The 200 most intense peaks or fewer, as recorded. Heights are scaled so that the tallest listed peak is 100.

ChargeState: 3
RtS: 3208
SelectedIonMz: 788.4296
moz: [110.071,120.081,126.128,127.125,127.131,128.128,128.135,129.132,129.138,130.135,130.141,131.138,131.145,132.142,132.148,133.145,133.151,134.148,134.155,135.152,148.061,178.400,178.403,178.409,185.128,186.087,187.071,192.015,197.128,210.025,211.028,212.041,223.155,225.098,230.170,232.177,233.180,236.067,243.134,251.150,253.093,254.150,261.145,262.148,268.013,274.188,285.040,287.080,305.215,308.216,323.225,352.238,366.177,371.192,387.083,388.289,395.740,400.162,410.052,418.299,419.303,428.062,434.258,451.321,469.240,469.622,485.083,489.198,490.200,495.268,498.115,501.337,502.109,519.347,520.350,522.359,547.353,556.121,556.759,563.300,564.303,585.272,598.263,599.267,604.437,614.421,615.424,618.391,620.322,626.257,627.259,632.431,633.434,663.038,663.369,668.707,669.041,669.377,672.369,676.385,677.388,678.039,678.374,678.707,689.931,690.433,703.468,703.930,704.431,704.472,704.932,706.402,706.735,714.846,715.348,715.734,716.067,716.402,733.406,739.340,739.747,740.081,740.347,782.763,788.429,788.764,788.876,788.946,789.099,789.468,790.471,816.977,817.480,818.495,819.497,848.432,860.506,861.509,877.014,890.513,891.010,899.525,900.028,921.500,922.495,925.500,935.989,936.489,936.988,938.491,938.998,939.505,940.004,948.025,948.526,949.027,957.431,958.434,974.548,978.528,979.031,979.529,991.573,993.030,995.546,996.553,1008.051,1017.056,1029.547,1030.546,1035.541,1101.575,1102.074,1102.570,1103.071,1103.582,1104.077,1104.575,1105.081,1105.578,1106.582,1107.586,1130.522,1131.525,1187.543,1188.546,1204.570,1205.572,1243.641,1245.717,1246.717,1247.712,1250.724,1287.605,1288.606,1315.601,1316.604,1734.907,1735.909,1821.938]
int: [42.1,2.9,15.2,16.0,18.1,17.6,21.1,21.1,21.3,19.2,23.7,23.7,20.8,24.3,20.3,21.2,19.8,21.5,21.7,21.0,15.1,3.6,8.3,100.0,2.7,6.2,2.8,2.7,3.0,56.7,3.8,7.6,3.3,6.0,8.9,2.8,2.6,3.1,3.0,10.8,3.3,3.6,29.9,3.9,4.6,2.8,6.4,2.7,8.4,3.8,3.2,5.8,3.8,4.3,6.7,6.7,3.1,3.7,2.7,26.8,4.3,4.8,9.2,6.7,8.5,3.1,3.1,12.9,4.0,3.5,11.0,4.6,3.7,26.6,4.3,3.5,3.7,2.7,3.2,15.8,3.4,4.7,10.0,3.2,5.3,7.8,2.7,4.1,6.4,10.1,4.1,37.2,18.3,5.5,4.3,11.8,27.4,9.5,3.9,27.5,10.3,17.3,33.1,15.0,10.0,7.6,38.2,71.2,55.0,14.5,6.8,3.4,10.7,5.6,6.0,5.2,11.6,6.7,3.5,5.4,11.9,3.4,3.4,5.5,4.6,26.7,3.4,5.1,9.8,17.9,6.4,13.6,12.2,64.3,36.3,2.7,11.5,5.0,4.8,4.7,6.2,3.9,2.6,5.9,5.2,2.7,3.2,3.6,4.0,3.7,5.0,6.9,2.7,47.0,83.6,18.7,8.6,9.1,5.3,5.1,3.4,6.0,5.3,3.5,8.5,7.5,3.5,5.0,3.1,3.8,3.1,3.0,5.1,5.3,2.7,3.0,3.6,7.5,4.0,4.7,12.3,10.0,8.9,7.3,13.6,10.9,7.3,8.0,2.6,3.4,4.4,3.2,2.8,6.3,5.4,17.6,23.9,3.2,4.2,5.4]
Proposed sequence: (+304.21)-EELIANK(+304.21)PEFDHLAE, probability 98%
Formula: C94[13C]14H169N21[15N]4O33 | Monoisotopic mass: 2362.2666 Da | Mass error: +0.2 ppm | Explained intensity: 42% | Protein match: Amidophosphoribosyltransferase (PPAT, Q06203) | Specificity: one end was not made by the enzyme | Residues the ladder does not order: I4-A5, P8-E9, H12-A14
Peak identities: 948.526 b11++ 13C | 703.930 b7++ | 704.431 b7++ 13C | 948.025 b11++ | 110.071 H immonium | 676.385 b3 | 132.142 tag reporter | 130.141 tag reporter | 131.138 tag reporter | 134.155 tag reporter | 134.148 tag reporter | 129.138 tag reporter | 133.145 tag reporter | 129.132 tag reporter | 128.135 tag reporter | 135.152 tag reporter | 131.145 tag reporter | 132.148 tag reporter | 133.151 tag reporter | 130.135 tag reporter | 949.027 b11++ 13C2 | 127.131 tag reporter | 128.128 tag reporter | 127.125 tag reporter | 563.300 b2 | 126.128 tag reporter | 148.061 y1 | 816.977 b9++ | 489.198 int. PEFD | 817.480 b9++ 13C | 860.506 b5 | 677.388 b3 13C | 626.257 int. PEFDH | 434.258 b1 | 958.434 y8 13C | 957.431 y8 | 469.240 y4 | 305.215 whole tag | 939.505 b11-NH3++ | 704.932 b7++ 13C2 | 891.010 b10++ 13C | 782.763 parent-NH3+++ | 739.340 int. PEFDHL | 974.548 b6 | 861.509 b5 13C | 890.513 b10++ | 788.429 parent+++ | 627.259 int. PEFDH 13C | 618.391 int. ANK(+304.21) | 490.200 int. PEFD 13C | 366.177 int. DHL | 400.162 int. FDH | 1008.051 b12-NH3++ | 564.303 b2 13C | 740.347 int. PEFDHL 13C | 120.081 F immonium | 940.004 b11-NH3++ 13C

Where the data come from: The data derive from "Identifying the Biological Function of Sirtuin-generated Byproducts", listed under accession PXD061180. Organism of origin: Homo sapiens. The sample: strain: HCT116; material: cell lysate; extract: soluble fraction after 48-58 °C heat gradient; multiplexed treatments: water control, O-acetyl-ADP-ribose, ADP-ribose, nicotinamide, NAD, AMP (1 mM each). Protease used: trypsin. Peptides were fragmented with HCD and the spectra were recorded on Orbitrap Fusion Lumos.